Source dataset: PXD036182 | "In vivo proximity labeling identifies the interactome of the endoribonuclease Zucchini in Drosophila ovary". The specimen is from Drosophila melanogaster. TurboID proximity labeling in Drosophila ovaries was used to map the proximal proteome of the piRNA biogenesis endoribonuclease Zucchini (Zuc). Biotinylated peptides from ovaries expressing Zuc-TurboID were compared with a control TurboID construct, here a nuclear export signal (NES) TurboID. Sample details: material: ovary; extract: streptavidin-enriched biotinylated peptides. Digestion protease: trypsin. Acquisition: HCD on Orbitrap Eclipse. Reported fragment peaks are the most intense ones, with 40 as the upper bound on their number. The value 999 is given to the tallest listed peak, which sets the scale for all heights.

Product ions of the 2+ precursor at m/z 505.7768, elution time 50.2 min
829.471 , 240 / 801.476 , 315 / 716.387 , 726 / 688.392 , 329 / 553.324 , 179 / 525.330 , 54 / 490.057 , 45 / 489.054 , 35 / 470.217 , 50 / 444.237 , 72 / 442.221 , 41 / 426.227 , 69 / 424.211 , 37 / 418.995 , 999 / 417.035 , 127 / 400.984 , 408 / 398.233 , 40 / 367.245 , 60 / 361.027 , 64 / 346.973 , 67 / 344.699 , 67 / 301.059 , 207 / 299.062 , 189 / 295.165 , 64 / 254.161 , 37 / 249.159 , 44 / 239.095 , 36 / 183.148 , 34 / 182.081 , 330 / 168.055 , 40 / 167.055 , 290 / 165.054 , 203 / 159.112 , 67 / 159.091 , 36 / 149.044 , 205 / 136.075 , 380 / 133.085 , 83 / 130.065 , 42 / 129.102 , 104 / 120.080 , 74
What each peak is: 182.081 = y1+ | 295.165 = y2+ | 254.161 = b2+ | 367.245 = b3+ | 553.324 = b4+ | 716.387 = b5+ | 829.471 = b6+ | 525.330 = a4+ | 688.392 = a5+ | 801.476 = a6+ | 136.075 = imm(Y) | 159.091 = imm(W)
Shortlist:
1) RPIWYIY, 95%
PTMs: none
Elemental formula: C52H71N11O10
Mass error: +0.5 ppm
Intensity explained: 42%
Backbone bonds with an ion: 5 of 6
Precursor neutral mass: 1009.539 Da
Peptide ends: one end was not made by the enzyme
Order not shown by the fragments: R1-P2